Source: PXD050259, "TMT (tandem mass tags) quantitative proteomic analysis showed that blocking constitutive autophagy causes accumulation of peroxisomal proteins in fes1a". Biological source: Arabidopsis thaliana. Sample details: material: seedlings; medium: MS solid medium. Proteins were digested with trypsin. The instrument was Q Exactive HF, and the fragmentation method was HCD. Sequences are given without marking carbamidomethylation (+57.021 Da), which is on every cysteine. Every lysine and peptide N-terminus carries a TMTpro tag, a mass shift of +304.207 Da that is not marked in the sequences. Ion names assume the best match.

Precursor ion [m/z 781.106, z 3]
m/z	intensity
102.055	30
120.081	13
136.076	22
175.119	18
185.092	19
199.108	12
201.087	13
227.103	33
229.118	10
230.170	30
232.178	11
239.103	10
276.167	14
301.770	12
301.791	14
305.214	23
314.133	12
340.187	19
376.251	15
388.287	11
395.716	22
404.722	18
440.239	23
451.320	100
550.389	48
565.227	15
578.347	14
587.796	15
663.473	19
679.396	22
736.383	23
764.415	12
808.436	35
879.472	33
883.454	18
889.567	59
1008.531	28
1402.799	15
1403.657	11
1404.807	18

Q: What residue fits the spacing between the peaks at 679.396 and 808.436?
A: The step is 129.040; glutamate (E) has residue mass 129.043 and matches it.

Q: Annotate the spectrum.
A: y1 +K = 451.320 | y2 +V = 550.389 | y3 +I = 663.473 | y5 +PE = 889.567 | b1 +A = 376.251 | b3 +TT = 578.347 | b4 +T = 679.396 | b5 +E = 808.436 | b6 +A = 879.472 | internal PE-CO = 199.108 | internal EA = 201.087 | internal PE = 227.103 | internal ELP = 340.187 | imm E = 102.055 | intact tag = 305.214

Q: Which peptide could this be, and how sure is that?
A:
1. ATTTEAETTELPEIVK | 99%

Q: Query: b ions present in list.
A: b1, b3, b4, b5 and b6.

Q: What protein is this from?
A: Protein CURVATURE THYLAKOID 1B, chloroplastic (CURT1B, Q8LCA1), residues 73 to 88; number of other genes with the same peptide: 1.

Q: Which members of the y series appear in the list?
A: y1, y2, y3 and y5.

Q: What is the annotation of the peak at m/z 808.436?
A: What appears at m/z 808.436 is b5, namely the first 5 residues (ATTTE), charge 1+.